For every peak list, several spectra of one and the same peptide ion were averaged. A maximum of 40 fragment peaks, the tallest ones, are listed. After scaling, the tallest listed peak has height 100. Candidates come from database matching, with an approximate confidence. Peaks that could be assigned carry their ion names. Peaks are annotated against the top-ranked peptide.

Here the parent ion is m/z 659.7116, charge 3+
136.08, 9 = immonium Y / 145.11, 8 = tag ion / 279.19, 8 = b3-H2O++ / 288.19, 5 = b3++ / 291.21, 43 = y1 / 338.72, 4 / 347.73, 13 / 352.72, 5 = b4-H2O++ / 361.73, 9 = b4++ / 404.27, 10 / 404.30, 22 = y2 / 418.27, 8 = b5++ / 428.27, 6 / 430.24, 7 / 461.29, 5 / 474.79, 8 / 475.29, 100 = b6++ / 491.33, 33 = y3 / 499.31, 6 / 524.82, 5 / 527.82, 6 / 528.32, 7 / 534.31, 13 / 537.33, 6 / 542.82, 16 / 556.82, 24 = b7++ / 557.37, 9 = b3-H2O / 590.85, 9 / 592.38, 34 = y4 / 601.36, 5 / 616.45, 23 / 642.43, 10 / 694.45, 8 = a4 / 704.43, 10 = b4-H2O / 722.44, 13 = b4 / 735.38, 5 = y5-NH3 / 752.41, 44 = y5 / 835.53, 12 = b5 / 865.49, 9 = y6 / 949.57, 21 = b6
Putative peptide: [iTRAQ4plex]-K[iTRAQ4plex]ASFINYIC[Carbamidomethyl]TSLK[iTRAQ4plex]
Reliability: 0.99
Chemical formula: C82[13C]9H149N20[15N]3O23S | Calculated monoisotopic mass: 1976.1130 Da | Explained intensity: 73% | Bonds covered: 10 of 12 | Order taken from the database: K1-S3

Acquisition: In terms of species, the sample is from Plasmodium falciparum. Fragmentation was carried out by HCD.